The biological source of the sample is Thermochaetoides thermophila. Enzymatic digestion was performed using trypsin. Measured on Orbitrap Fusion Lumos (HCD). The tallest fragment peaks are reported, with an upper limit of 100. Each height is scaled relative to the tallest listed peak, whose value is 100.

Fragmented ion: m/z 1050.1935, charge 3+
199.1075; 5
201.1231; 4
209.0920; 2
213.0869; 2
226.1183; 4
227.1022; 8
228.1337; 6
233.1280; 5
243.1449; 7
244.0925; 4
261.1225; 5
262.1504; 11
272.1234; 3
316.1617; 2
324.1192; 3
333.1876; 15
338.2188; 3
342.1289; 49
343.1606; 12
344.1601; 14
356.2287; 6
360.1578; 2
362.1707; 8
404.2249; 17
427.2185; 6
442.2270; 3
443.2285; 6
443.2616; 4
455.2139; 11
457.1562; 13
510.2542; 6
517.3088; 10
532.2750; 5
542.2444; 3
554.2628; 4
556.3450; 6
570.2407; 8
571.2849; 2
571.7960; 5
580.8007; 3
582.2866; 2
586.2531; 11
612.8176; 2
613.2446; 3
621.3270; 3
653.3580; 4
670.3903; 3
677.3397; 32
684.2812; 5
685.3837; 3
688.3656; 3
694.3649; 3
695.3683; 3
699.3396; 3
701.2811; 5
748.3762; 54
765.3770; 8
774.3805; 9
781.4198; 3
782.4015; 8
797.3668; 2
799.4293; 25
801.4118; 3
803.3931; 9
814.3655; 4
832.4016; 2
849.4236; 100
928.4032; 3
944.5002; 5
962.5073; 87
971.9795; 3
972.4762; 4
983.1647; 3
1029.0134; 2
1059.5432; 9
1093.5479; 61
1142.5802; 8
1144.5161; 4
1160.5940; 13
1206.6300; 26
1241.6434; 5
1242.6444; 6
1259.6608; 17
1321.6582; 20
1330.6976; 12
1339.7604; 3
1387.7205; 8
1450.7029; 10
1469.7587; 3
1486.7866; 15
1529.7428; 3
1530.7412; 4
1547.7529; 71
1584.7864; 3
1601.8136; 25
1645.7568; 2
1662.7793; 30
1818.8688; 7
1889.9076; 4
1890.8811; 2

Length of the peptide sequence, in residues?
29 residues.

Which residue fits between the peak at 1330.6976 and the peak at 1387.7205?
Spacing 57.0229 -> glycine (G), residue mass 57.0215.

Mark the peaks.
849.4236  y8
962.5073  y9
1547.7529  y14
1093.5479  y10
748.3762  y7
342.1289  int(DPE)
677.3397  y6
1662.7793  y15
1206.6300  y11
799.4293  b7
1601.8136  b15
1321.6582  y12
1259.6608  b11
404.2249  y4
333.1876  y3
1486.7866  b14
344.1601  int(PYT-H2O)
457.1562  int(DPED)
1160.5940  b10
343.1606  int(AGVD)
1330.6976  b12
262.1504  y2
455.2139  int(PEDL)
586.2531  int(PEDLM)
517.3088  y5
1450.7029  y13
1059.5432  b9
774.3805  y14²⁺
1142.5802  b10-H2O
1387.7205  b13
362.1707  int(PYT)
765.3770  y14-H2O²⁺
227.1022  int(EP)
782.4015  b7-NH3
1818.8688  y17
243.1449  b2
1242.6444  b11-NH3
556.3450  b5
356.2287  b3
228.1337  int(LN)
532.2750  int(PYTVA)
1241.6434  b11-H2O
571.7960  b10-H2O²⁺
233.1280  int(PY-CO)
199.1075  int(EP-CO)
261.1225  int(PY)
944.5002  y9-H2O
1530.7412  y14-H2O iso1
653.3580  b6-NH3
972.4762  b18²⁺ iso1
1889.9076  y18
226.1183  b2-NH3
443.2616  b4
201.1231  int(LS)
244.0925  int(NE)
580.8007  b10²⁺
1584.7864  b15-NH3
1529.7428  y14-H2O
670.3903  b6
971.9795  b18²⁺
694.3649  b13²⁺
781.4198  b7-H2O
1469.7587  b14-NH3
324.1192  int(DPE-H2O)
338.2188  b3-H2O
621.3270  b11-H2O²⁺
272.1234  int(GVD)
699.3396  int(PEDLML)
801.4118  b15²⁺
213.0869  int(DP)
209.0920  int(EP-H2O)
1645.7568  y15-NH3
832.4016  y8-NH3
360.1578  int(DLM)
316.1617  y3-NH3

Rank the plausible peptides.
NKLSLNEPYTVAGVDPEDLMLTAC[Carbamidomethyl]LAASR (almost certain)

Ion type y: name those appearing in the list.
y2, y3, y4, y5, y6, y7, y8, y9, y10, y11, y12, y13, y14, y15, y17 and y18.

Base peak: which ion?
That's y8 at m/z 849.4236, in other words the last 8 residues (TACLAASR), charge 1+.

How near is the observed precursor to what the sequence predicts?
The calculated m/z equals 1050.1933; accordingly, the error equals +0.2 ppm.

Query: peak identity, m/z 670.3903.
The ion at m/z 670.3903 is b6, corresponding to the first 6 residues (NKLSLN), charge 1+.